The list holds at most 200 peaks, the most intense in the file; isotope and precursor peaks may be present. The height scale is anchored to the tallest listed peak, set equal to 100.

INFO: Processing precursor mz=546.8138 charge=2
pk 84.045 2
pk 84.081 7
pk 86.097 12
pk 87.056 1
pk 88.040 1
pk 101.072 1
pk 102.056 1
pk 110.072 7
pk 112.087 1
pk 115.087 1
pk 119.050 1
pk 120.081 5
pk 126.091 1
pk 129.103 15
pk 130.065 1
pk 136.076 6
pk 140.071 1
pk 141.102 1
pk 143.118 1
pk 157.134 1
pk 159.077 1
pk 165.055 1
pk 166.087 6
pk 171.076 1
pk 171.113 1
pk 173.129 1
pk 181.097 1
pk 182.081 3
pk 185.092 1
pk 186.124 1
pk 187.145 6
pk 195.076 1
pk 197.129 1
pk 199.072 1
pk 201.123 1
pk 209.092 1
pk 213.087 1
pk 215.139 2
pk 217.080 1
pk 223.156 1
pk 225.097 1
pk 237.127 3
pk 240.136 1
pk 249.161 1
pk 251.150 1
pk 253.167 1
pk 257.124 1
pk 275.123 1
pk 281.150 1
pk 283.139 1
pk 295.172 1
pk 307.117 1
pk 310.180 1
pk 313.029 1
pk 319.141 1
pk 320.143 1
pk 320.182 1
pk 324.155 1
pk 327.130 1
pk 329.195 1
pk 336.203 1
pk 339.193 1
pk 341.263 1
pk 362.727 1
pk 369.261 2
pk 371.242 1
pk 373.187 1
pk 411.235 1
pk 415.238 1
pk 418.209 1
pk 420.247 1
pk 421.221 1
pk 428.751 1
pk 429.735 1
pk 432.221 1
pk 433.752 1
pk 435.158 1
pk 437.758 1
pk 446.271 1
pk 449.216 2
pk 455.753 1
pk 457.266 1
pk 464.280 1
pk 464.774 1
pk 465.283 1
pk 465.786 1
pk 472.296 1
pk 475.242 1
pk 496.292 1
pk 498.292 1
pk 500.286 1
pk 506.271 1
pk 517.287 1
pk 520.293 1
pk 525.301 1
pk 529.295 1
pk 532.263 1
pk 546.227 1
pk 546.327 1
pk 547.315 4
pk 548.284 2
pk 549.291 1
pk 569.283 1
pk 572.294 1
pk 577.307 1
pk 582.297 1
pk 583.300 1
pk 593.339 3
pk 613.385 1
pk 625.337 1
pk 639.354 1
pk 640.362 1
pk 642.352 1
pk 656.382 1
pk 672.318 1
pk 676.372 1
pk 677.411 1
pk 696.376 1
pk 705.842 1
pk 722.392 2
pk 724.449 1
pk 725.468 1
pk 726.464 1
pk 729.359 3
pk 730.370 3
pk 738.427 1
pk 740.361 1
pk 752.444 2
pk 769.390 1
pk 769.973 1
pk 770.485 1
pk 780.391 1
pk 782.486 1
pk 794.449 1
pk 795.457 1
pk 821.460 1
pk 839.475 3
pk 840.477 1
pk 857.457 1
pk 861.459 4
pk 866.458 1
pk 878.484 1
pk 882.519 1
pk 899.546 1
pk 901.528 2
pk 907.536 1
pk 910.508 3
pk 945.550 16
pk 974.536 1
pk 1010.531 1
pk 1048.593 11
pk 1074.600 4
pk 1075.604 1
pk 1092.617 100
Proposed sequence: TLRERISAF (near certain)
Monoisotopic mass: 1091.6087 Da | Precursor error: +3.9 ppm | Source protein: Cell division cycle-associated protein 2 (CDCA2, Q69YH5) | Organism: Homo sapiens | Measured neutral mass: 1091.613 Da
Annotation: 84.045 immonium E-H2O, 86.097 immonium L/I, 102.056 immonium E, 112.087 immonium R-NH3, 120.081 immonium F, 166.087 y1, 187.145 a2, 197.129 b2-H2O, 215.139 b2, 237.127 y2, 320.182 b5-NH3²⁺, 324.155 y3, 371.242 b3, 420.247 b7-NH3²⁺, 428.751 b7²⁺, 455.753 b8-NH3²⁺, 464.280 b8²⁺, 496.292 y8²⁺, 500.286 b4, 593.339 y5, 639.354 b5-NH3, 640.362 b5-NH3 iso1, 656.382 b5, 722.392 y6, 752.444 b6-NH3, 839.475 b7-NH3, 840.477 b7-NH3 iso1, 861.459 y7-NH3, 878.484 y7, 910.508 b8-NH3, 974.536 y8-NH3, 1092.617 precursor

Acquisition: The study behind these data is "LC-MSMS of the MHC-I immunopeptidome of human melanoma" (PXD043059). The sample was sourced from Homo sapiens. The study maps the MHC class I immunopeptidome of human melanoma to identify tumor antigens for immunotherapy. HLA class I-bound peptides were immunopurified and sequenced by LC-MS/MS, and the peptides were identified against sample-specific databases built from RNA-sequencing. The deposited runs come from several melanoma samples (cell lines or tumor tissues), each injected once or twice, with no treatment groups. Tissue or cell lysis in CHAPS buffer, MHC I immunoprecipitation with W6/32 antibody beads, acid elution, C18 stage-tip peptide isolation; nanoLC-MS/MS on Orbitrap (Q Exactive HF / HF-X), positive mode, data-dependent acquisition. Sample details: extract: MHC class I immunoprecipitated peptides. Measurement was carried out with no protease digestion.